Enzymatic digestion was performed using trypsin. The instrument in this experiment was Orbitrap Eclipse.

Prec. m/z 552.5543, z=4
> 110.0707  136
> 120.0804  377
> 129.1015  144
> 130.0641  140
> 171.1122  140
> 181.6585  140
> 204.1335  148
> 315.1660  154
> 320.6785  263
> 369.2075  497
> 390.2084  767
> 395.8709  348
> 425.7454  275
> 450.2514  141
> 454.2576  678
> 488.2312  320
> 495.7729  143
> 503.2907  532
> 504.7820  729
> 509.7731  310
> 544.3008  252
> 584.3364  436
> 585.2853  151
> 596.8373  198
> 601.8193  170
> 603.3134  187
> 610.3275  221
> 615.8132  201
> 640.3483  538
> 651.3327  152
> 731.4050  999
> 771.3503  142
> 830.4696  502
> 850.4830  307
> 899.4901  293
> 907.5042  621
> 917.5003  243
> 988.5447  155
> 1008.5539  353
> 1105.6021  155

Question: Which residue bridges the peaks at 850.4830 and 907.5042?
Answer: gap=57.0212; residue=glycine (G); residue mass=57.0215

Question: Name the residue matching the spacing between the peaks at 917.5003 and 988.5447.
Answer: The gap comes to 71.0444. The residue that fits is alanine (A), residue mass 71.0371.

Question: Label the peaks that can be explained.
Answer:
390.2084	y4
503.2907	y5
640.3483	y6
320.6785	y6++
850.4830	y8
425.7454	y8++
907.5042	y9
454.2576	y9++
1008.5539	y10
504.7820	y10++
1105.6021	y11
369.2075	y11+++
610.3275	y12++
584.3364	b5
731.4050	b6
830.4696	b7
917.5003	b8
988.5447	b9
495.7729	y10-H2O++
544.3008	y11-H2O++
601.8193	y12-NH3++
899.4901	b8-H2O
450.2514	b8-H2O++
171.1122	IG internal
110.0707	imm H
120.0804	imm F

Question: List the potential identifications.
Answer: KVNLEFVSANPTGPIHIGGTR 0.99

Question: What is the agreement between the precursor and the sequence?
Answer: The theoretical m/z is 552.5537, which gives an error of +1.0 ppm.

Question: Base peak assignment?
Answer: m/z 731.4050 corresponds to b6, i.e. the first 6 residues (KVNLEF), charge 1+.

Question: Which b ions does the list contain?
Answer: b5, b6, b7, b8 and b9.

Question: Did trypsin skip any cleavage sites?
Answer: 1 found, after K1.